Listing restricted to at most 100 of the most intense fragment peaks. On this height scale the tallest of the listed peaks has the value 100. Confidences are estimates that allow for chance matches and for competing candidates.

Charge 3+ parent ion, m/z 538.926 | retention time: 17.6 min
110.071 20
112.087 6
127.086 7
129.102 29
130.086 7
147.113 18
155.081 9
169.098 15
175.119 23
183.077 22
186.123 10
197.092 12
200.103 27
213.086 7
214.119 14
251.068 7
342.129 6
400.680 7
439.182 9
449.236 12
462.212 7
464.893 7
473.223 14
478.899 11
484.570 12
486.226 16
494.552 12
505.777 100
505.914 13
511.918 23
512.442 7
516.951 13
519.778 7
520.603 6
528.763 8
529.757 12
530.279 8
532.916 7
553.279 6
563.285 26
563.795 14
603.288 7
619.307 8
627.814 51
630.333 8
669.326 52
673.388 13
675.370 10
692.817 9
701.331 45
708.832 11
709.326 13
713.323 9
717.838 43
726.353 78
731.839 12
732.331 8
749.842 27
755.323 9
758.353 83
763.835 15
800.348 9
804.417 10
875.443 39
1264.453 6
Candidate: VNM[+15.9949]EDLREQTHAR, probability 0.99
Monoisotopic mass: 1613.7580 Da; Intensity explained: 42%; Bonds covered: 6 of 12; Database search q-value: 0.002; Source protein: Septin-6 (Septin6, Q9R1T4); Location: 281-293; Protein's organism: Mus musculus; Measured neutral mass: 1613.756 Da
Fragment assignments:
505.777: y8++
758.353: y12++
726.353: y12-CH4SO++
627.814: y10++
701.331: y11++
749.842: y12-NH3++
175.119: y1
110.071: immonium H
214.119: b2
449.236: y7++
197.092: b2-NH3
186.123: a2
692.817: y11-NH3++
112.087: immonium R-NH3

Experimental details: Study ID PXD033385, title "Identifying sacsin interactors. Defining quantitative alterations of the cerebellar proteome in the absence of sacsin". Species in the dataset: Homo sapiens and Mus musculus. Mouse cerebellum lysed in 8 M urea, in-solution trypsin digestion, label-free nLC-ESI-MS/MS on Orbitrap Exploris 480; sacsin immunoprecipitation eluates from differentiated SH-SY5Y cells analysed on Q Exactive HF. Experimental condition: strain: C57BL/6; material: cerebellum; genotype: wild type; extract: whole tissue lysate (8 M urea); method: Orbitrap Exploris 480. The proteins had been digested by trypsin. Fragmentation type: HCD.